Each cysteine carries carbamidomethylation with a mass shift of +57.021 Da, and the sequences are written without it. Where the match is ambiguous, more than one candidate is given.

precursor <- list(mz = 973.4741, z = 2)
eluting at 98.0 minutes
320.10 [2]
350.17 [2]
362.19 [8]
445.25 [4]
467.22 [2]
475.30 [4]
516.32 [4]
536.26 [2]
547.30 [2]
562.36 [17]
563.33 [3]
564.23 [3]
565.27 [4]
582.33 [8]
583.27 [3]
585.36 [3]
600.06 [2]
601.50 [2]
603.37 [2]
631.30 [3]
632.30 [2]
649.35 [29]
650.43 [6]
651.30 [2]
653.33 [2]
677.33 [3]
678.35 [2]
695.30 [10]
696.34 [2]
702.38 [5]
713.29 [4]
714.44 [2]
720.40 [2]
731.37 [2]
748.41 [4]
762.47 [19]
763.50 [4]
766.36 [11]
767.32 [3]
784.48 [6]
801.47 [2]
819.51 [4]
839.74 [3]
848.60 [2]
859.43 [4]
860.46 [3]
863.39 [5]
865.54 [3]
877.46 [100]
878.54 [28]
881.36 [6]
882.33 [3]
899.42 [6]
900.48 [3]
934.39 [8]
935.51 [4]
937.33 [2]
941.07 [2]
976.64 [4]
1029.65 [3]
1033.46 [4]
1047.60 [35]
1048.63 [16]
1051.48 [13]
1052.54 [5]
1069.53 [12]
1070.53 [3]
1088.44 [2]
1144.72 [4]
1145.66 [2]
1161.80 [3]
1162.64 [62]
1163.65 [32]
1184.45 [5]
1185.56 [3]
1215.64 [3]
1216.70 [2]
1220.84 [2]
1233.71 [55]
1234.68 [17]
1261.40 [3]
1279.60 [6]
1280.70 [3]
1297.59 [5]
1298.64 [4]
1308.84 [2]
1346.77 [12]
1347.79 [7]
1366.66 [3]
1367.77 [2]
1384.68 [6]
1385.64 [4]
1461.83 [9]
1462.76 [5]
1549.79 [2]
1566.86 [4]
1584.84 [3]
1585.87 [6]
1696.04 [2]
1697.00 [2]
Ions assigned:
362.19,y3 +SQK
475.30,y4 +L
562.36,y5 +S
649.35,y6 +S
762.47,y7 +L
877.46,y8 +D
976.64,y9 +V
1047.60,y10 +A
1162.64,y11 +D
1233.71,y12 +A
1346.77,y13 +L
1461.83,y14 +D
848.60,y16²⁺ +SF
713.29,b6
784.48,b7 +A
899.42,b8 +D
1069.53,b10 +AV
1184.45,b11 +D
1297.59,b12 +L
1384.68,b13 +S
1584.84,b15 +SL
631.30,y6-H2O
859.43,y8-H2O
1029.65,y10-H2O
1144.72,y11-H2O
1215.64,y12-H2O
467.22,b4-H2O
582.33,b5-H2O
695.30,b6-H2O
766.36,b7-H2O
881.36,b8-H2O
1051.48,b10-H2O
1279.60,b12-H2O
1366.66,b13-H2O
1566.86,b15-H2O
563.33,y5 13C
650.43,y6 13C
714.44,b6 13C
763.50,y7 13C
878.54,y8 13C
882.33,b8-H2O 13C
900.48,b8 13C
1048.63,y10 13C
1052.54,b10-H2O 13C
1070.53,b10 13C
1163.65,y11 13C
1185.56,b11 13C
1234.68,y12 13C
1280.70,b12-H2O 13C
1298.64,b12 13C
1347.79,y13 13C
1367.77,b13-H2O 13C
1385.64,b13 13C
1462.76,y14 13C
Proposed peptide: SYSFDLADAVDLSSLSQK
Certainty: 99%
Molecular formula: C85H132N20O32 | Calculated mass: 1944.9317 Da | Precursor error: +1.0 ppm | Protein's organism: Mesomycoplasma hyopneumoniae | Precursor neutral mass: 1944.934 Da

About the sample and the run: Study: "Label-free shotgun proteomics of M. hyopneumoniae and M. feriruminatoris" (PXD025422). Organisms in this study: Mesomycoplasma hyopneumoniae 232 and Mycoplasma feriruminatoris. Conditions of this sample: strain: 232; material: cells; medium: Hayflick medium without glucose with 0.5% sodium pyruvate; time: 48 h growth. For digestion, trypsin was used. Recorded with CID fragmentation (instrument: LTQ Orbitrap Velos). Expect fragment mass errors of up to 0.5 m/z.